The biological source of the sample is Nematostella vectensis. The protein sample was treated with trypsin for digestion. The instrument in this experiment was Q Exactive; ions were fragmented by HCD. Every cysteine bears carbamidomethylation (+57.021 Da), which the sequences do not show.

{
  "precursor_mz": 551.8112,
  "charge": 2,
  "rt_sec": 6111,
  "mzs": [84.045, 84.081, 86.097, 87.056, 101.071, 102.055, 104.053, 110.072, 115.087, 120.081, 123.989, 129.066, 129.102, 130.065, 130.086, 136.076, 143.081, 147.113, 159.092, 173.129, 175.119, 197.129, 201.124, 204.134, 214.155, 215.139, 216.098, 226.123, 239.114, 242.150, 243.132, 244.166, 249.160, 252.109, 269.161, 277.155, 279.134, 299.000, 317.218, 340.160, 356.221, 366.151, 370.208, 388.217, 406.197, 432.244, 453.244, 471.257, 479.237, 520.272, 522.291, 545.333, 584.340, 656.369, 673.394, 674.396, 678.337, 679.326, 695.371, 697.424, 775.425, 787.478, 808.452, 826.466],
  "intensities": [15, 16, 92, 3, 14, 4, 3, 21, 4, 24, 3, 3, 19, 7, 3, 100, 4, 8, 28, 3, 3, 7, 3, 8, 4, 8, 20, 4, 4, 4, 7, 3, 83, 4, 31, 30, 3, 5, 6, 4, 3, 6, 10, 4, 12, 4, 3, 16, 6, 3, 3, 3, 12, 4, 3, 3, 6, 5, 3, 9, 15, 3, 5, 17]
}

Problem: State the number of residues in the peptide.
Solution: A total of 9 residues.

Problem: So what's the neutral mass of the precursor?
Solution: 1101.608 Da, where the mass equals 2 times (m/z − 1.00728).

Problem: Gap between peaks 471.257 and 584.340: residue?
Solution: Observed difference: 113.083. Matching residue: leucine or isoleucine (L/I). Residue mass: 113.084.

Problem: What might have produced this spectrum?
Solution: YLEIITTHL (99%)

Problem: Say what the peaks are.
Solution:
m/z 136.076: imm(Y)
m/z 86.097: imm(L/I)
m/z 249.160: a2
m/z 269.161: y2
m/z 277.155: b2
m/z 110.072: imm(H)
m/z 826.466: y7
m/z 471.257: y4
m/z 84.045: imm(E-H2O)
m/z 584.340: y5
m/z 406.197: b3
m/z 370.208: y3
m/z 697.424: y6
m/z 215.139: int. IT
m/z 243.132: int. LE
m/z 197.129: int. IT-H2O
m/z 808.452: y7-H2O
m/z 239.114: int. TH
m/z 340.160: int. TTH
m/z 102.055: imm(E)
m/z 453.244: y4-H2O